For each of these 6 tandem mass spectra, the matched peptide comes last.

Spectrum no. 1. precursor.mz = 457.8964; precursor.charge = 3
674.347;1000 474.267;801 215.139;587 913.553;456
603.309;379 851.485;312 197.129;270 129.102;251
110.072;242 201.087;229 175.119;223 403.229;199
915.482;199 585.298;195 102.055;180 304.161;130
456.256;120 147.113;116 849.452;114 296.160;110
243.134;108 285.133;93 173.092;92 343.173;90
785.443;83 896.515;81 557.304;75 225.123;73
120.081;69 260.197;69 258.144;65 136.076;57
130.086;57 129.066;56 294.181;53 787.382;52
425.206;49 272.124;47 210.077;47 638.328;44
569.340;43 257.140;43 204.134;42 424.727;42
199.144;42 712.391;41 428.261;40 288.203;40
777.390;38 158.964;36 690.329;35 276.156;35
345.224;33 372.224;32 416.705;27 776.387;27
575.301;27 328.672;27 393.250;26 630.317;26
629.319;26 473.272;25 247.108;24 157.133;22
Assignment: RGEIEPDAIDEK
Assignment confidence: 0.90
Calculated mass: 1370.6678 Da | Intensity explained: 16% | Protein match: Tritrans,polycis-undecaprenyl-diphosphate synthase (geranylgeranyl-diphosphate specific) (uppS, A0A2K5APZ6) | Location: 183-194 | Organism: Candidatus Nitrosocaldus
Assigned peaks:
immonium E: 102.055
y(1)-H2O: 129.102
y(1)-NH3: 130.086
y(1): 147.113
y(2)-H2O: 258.144
y(2): 276.156
b(3): 343.173
a(4): 428.261
b(4): 456.256
a(5): 557.304
y(5): 575.301
b(5): 585.298
y(6): 690.329
y(7): 787.382

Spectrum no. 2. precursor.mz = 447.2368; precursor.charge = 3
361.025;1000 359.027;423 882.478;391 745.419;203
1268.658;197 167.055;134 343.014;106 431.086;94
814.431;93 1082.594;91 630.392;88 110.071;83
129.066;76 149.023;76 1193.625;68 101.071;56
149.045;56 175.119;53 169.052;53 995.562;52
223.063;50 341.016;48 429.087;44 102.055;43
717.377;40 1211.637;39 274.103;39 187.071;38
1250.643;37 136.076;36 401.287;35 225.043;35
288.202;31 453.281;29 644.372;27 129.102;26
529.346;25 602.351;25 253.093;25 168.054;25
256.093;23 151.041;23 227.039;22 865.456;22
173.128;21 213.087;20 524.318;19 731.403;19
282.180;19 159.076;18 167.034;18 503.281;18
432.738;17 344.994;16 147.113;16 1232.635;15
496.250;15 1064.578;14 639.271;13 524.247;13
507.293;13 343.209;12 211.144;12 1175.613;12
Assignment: AGESLHDTQLIR
Assignment confidence: 0.99
Calculated mass: 1338.6892 Da | Intensity explained: 37% | Protein match: Thermosome subunit (ths, A0A2K5ANY4) | Location: 211-222 | Organism: Candidatus Nitrosocaldus
Assigned peaks:
a(2): 101.071
immonium E: 102.055
immonium H: 110.071
b(2): 129.066
y(1): 175.119
internal GES-H2O: 256.093
internal GES: 274.103
y(2): 288.202
y(3): 401.287
y(7)-H2O^2+: 432.738
y(4): 529.346
y(5): 630.392
y(6): 745.419
y(7)-NH3: 865.456
y(7): 882.478
y(8): 995.562
y(9)-H2O: 1064.578
y(9): 1082.594
y(10)-H2O: 1193.625
y(10): 1211.637
y(11)-H2O: 1250.643
y(11): 1268.658

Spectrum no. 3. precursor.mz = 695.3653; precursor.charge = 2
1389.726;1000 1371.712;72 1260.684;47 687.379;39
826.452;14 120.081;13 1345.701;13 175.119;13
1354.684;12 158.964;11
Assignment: EFGNVRPSLTGGR
Assignment confidence: 0.90
Calculated mass: 1388.7161 Da | Intensity explained: 91% | Protein match: Small heat shock protein HSP20 (NCAV_0041, A0A2K5ANM0) | Location: 86-98 | Organism: Candidatus Nitrosocaldus
Assigned peaks:
immonium F: 120.081
y(1): 175.119
y(7): 687.379
y(8)-NH3: 826.452
y(12): 1260.684
precursor: 1389.726

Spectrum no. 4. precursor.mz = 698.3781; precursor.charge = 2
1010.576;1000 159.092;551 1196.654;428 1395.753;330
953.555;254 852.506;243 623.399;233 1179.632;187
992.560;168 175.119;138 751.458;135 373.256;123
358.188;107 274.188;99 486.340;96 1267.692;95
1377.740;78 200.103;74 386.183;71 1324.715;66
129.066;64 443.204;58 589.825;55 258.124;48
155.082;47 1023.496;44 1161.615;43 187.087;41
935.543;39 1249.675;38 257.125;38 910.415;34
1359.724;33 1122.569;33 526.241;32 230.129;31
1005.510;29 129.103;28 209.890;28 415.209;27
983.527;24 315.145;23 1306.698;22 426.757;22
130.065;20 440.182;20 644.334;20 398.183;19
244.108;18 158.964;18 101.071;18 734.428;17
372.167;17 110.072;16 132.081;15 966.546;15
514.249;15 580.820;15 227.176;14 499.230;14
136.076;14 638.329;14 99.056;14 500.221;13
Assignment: AGAWGTTQHLVVR
Assignment confidence: 0.99
Calculated mass: 1394.7419 Da | Intensity explained: 89% | Protein match: Putative subtilase family protein (NCAV_0189, A0A2K5AP55) | Location: 1083-1095 | Organism: Candidatus Nitrosocaldus
Assigned peaks:
a(2): 101.071
immonium H: 110.072
b(2): 129.066
immonium W: 159.092
y(1): 175.119
b(3): 200.103
internal AW-CO: 230.129
internal WG: 244.108
internal AW: 258.124
y(2): 274.188
internal GAW: 315.145
a(4): 358.188
internal GAWG: 372.167
y(3): 373.256
b(4): 386.183
a(5): 415.209
y(7)^2+: 426.757
b(5): 443.204
y(4): 486.340
b(6)-H2O: 526.241
y(10)-H2O^2+: 589.825
y(5): 623.399
y(6)-NH3: 734.428
y(6): 751.458
y(7): 852.506
b(9): 910.415
y(8)-H2O: 935.543
y(8): 953.555
y(9)-H2O: 992.560
y(9): 1010.576
b(10): 1023.496
b(11): 1122.569
y(10)-NH3: 1179.632
y(10): 1196.654
y(11)-H2O: 1249.675
y(11): 1267.692
y(12)-H2O: 1306.698
y(12): 1324.715
precursor: 1395.753

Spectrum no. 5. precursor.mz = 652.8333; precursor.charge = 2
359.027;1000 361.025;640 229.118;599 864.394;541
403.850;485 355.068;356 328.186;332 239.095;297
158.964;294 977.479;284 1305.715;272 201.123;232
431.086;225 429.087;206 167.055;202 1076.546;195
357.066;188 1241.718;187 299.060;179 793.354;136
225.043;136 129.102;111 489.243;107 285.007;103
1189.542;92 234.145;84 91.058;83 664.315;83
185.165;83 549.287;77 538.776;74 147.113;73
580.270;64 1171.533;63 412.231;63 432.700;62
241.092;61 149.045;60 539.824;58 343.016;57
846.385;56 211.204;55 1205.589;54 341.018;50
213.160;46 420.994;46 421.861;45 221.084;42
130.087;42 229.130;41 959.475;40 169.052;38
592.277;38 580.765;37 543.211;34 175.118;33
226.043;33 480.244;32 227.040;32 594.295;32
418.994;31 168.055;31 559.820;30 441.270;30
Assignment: VEVIAEDHAGHK
Assignment confidence: 0.99
Calculated mass: 1303.6521 Da | Intensity explained: 34% | Protein match: Putative subtilase family protein (NCAV_0189, A0A2K5AP55) | Location: 1730-1741 | Organism: Candidatus Nitrosocaldus
Assigned peaks:
y(1)-H2O: 129.102
y(1)-NH3: 130.087
y(1): 147.113
a(2): 201.123
b(2): 229.118
b(3): 328.186
y(4): 412.231
y(8)^2+: 432.700
b(4): 441.270
y(9)^2+: 489.243
y(10)^2+: 538.776
y(5): 549.287
y(11)-H2O^2+: 594.295
y(6): 664.315
y(7): 793.354
y(8)-H2O: 846.385
y(8): 864.394
y(9)-H2O: 959.475
y(9): 977.479
y(10): 1076.546
y(11): 1205.589

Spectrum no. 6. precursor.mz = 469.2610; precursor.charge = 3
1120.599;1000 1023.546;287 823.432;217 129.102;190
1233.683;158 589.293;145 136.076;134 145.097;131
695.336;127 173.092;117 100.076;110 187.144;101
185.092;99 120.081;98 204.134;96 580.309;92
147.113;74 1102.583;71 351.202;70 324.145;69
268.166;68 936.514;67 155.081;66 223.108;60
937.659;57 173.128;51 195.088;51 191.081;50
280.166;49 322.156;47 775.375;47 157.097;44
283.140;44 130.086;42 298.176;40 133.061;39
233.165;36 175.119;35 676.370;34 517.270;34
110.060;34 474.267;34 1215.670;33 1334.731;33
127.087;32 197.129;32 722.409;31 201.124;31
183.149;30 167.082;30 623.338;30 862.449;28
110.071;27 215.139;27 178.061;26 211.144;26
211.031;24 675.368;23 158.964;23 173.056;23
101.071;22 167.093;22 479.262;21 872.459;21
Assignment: ATLPSIKDTQFGK
Assignment confidence: 0.99
Calculated mass: 1404.7613 Da | Intensity explained: 73% | Protein match: PEFG-CTERM sorting domain-containing protein (NCAV_1599, A0A2K5ASZ0) | Location: 103-115 | Organism: Candidatus Nitrosocaldus
Assigned peaks:
immonium Q: 101.071
immonium F: 120.081
y(1)-H2O: 129.102
y(1)-NH3: 130.086
a(2): 145.097
y(1): 147.113
b(2)-H2O: 155.081
internal PS-CO: 157.097
internal PS-H2O: 167.082
b(2): 173.092
internal SI-CO: 173.128
internal LP-CO: 183.149
internal PS: 185.092
internal TL-CO: 187.144
internal TL-H2O: 197.129
internal SI: 201.124
y(2): 204.134
internal LP: 211.144
internal TL: 215.139
b(3)-H2O: 268.166
internal LPS-H2O: 280.166
internal LPS: 298.176
y(3): 351.202
y(4): 479.262
y(5): 580.309
y(6): 695.336
y(7): 823.432
y(8): 936.514
y(9): 1023.546
y(10)-H2O: 1102.583
y(10): 1120.599
y(11)-H2O: 1215.670
y(11): 1233.683
y(12): 1334.731

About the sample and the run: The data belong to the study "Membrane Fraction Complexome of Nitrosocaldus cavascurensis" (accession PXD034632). The sample is from Candidatus Nitrosocaldus cavascurensis. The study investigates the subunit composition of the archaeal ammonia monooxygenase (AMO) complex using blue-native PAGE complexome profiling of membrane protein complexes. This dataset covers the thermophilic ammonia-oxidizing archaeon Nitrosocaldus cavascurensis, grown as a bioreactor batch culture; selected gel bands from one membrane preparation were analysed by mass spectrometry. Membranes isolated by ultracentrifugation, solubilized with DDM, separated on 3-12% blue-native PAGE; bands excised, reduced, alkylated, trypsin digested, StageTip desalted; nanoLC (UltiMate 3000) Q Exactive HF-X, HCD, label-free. For digestion, trypsin was used. Charge deconvolution was applied to those fragments whose charge was readable.